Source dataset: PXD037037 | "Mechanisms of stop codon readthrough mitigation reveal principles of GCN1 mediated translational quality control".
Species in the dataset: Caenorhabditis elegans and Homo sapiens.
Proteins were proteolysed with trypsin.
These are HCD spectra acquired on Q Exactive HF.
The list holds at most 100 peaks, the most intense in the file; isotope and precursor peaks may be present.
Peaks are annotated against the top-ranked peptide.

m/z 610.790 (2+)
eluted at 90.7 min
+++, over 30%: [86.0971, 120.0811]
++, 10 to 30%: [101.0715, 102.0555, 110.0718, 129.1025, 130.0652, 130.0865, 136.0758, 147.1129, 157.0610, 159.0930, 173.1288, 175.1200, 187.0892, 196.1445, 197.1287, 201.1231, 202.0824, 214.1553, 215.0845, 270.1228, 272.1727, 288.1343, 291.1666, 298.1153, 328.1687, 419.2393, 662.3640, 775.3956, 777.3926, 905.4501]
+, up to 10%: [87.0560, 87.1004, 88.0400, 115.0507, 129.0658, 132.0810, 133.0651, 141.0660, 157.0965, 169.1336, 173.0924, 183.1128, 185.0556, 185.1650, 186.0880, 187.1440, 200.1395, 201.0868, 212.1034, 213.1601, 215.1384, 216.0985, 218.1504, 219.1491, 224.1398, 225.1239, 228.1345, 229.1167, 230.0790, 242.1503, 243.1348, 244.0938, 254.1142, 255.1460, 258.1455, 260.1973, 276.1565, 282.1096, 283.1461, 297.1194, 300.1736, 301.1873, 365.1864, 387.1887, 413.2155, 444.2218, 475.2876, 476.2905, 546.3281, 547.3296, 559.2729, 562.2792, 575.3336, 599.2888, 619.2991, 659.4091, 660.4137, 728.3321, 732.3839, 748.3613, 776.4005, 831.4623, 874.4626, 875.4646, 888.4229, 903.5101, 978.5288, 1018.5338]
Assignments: 175.1200 y1, 272.1727 y2, 419.2393 y3, 575.3336 y5, 662.3640 y6, 777.3926 y7, 905.4501 y8, 255.1460 y2-NH3, 888.4229 y8-NH3, 444.2218 y8-H2O^2, 102.0555 a1, 288.1343 a2, 88.0400 Imm-D, 101.0715 Imm-Q, 120.0811 Imm-F, 159.0930 Imm-W
Putative peptide: EWQDSGVFPR (confidence 0.99)
Share of listed intensity explained: 24%
Taxon: Caenorhabditis elegans
Neutral mass: 1219.565 Da